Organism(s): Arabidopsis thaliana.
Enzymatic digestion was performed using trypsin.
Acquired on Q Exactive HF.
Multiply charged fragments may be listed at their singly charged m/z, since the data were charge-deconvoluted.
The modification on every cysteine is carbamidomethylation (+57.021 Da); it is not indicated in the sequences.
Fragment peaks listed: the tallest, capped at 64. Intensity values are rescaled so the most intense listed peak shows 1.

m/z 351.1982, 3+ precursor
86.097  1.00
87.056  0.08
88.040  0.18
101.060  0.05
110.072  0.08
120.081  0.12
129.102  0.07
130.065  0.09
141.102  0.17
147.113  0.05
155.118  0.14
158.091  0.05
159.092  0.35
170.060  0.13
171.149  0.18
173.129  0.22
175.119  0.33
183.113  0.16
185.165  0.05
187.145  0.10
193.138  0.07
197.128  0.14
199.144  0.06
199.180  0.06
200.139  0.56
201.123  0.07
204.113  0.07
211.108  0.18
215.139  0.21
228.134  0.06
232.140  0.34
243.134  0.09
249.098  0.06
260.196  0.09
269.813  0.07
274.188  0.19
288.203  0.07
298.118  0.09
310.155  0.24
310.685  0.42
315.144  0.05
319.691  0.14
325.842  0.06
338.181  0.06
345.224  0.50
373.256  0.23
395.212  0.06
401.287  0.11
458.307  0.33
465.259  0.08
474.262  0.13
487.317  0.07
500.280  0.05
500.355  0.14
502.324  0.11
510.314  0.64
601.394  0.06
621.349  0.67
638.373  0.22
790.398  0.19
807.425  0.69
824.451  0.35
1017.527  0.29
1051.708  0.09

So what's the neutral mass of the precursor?
By the relation M = (m/z − 1.00728) × 3, M is 1050.573 Da.

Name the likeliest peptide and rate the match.
NIWQHVVR
Certainty: 99%

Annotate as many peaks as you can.
175.119 y1 | 274.188 y2 | 373.256 y3 | 510.314 y4 | 638.373 y5 | 319.691 y5++ | 824.451 y6 | 228.134 b2 | 158.091 y1-NH3 | 621.349 y5-NH3 | 807.425 y6-NH3 | 211.108 b2-NH3 | 87.056 a1 | 200.139 a2 | 171.149 int. VV-CO | 199.144 int. VV | 315.144 int. WQ | 86.097 L/I immonium | 110.072 H immonium | 159.092 W immonium

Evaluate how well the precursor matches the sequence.
Since the calculated m/z is 351.1980, the error works out to +0.4 ppm.

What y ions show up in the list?
y1, y2, y3, y4, y5 and y6.

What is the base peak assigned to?
At m/z 86.097 the ion is L/I immonium, which denotes the immonium ion of leucine or isoleucine.